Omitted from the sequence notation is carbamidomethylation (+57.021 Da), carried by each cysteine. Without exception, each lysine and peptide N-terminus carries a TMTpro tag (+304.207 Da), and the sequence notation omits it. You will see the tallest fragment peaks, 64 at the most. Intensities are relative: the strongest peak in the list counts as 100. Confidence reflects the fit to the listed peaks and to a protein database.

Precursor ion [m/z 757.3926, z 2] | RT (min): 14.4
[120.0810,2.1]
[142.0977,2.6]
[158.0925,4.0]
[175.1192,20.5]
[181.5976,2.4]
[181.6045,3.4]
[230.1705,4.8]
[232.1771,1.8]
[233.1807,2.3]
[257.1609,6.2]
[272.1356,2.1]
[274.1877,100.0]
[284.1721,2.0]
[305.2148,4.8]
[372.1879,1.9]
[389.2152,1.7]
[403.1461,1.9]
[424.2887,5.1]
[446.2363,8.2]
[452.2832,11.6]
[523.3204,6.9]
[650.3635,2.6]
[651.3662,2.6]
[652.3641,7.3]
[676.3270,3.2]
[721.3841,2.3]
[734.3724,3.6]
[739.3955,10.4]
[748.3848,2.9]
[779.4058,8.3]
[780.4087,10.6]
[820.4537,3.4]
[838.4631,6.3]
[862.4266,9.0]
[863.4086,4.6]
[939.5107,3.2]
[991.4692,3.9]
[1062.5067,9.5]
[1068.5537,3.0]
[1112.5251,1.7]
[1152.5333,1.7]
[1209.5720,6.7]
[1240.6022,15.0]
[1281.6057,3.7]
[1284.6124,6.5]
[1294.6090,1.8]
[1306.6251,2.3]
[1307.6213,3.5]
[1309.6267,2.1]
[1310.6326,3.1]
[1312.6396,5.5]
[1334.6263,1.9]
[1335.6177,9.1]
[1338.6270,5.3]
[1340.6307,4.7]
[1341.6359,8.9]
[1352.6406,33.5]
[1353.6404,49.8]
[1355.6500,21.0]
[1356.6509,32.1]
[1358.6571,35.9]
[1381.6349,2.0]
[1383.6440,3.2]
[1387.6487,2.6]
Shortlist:
1) FAESVTEGDVR (secure)
Modifications: only the fixed ones | Explained intensity: 46% | Backbone bonds with an ion: 10 of 10 | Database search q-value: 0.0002 | Protein match: Dihydrolipoyllysine-residue succinyltransferase component of 2-oxoglutarate dehydrogenase complex, mitochondrial (Dlst, Q9D2G2) | Protein positions: 79-89 | Observed mass: 1512.771 Da | Peptide ends: one end was not made by the enzyme | Residues the ladder does not order: none
Peaks accounted for:
175.12	y(1)
274.19	y(2)
389.22	y(3)
446.24	y(4)
676.33	y(6)
862.43	y(8)
991.47	y(9)
1062.51	y(10)
452.28	b(1)
523.32	b(2)
652.36	b(3)
739.40	b(4)
838.46	b(5)
939.51	b(6)
1068.55	b(7)
1240.60	b(9)
158.09	y(1)-NH3
257.16	y(2)-NH3
372.19	y(3)-NH3
721.38	b(4)-H2O
820.45	b(5)-H2O
424.29	a(1)
748.38	precursor-H2O^2+
403.15	internal-TEGD
120.08	Imm-F
305.21	whole tag

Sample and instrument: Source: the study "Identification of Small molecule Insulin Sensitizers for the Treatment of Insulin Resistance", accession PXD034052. The biological material was derived from Mus musculus. Enzyme: trypsin. Acquisition: HCD on Orbitrap Eclipse.